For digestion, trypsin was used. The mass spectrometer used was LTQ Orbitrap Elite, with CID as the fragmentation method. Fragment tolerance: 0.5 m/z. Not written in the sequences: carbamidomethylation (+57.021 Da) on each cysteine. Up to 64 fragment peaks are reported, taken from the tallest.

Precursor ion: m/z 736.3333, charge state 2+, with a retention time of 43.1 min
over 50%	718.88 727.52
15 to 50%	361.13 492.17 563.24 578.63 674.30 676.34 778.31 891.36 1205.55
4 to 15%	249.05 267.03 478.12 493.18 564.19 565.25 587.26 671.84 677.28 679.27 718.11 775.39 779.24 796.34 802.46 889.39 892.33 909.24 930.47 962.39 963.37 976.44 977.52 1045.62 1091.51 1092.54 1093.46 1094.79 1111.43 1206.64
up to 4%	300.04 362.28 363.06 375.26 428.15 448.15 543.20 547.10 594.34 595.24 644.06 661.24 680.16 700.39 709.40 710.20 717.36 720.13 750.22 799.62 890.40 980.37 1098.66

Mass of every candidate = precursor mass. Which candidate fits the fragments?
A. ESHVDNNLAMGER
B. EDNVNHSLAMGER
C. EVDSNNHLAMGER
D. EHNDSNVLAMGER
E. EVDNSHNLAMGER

EHNDSNVLAMGER, labeled D. Count of matched b and y ions: 9 for A, 10 for B, 10 for C, 15 for D and 10 for E.

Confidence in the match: 0.99
Peak identities: y3 (361.13), y4 (492.17), y5 (563.24), y6 (676.34), y7 (775.39), y8 (889.39), y9 (976.44), y10 (1091.51), y11 (1205.55), y12++ (671.84), b2 (267.03), b7 (796.34), b8 (909.24), b9 (980.37), b10 (1111.43), b2-H2O (249.05), b3-H2O (363.06), b4-H2O (478.12), b6-H2O (679.27), b7-H2O (778.31), b8-H2O (891.36), b9-H2O (962.39), b10-H2O (1093.46), p-H2O++ (727.52), y3 13C (362.28), y4 13C (493.18), y5 13C (564.19), y6 13C (677.28), y8 13C (890.40), y9 13C (977.52), y10 13C (1092.54), y11 13C (1206.64)